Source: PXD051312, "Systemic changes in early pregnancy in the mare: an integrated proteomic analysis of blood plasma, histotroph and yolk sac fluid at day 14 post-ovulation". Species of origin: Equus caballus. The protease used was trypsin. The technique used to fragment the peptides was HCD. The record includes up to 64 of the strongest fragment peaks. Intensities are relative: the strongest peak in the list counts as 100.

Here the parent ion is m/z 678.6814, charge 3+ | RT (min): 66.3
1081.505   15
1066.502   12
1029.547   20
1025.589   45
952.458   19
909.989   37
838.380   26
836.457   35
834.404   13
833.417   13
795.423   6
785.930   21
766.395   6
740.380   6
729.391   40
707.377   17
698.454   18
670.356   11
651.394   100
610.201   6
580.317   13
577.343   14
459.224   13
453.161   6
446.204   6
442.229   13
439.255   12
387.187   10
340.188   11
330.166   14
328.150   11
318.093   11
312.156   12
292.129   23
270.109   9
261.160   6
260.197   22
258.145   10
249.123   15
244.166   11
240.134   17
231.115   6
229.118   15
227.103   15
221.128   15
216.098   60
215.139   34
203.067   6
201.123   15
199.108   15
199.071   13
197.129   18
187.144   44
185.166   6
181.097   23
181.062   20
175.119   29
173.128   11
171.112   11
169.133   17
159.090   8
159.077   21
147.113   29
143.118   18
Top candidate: TGIDSDYEKPETPELVLK
How sure: 0.85
Chemical formula: C90H144N20O33
Calculated mass: 2033.0205 Da
Share of listed intensity explained: 17%
Cleavages seen: 8 of 17
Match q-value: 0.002
Observed mass: 2033.022 Da
Peptide ends: one end was not made by the enzyme
Order not shown by the fragments: T1-G2, I3-D4, S5-E8, P10-T12, P13-L15
Fragment annotation: 147.113 [y1], 159.077 [b2], 244.166 [a3], 260.197 [y2], 387.187 [b4], 577.343 [y10²⁺], 698.454 [y6], 838.380 [b15²⁺], 1025.589 [y9]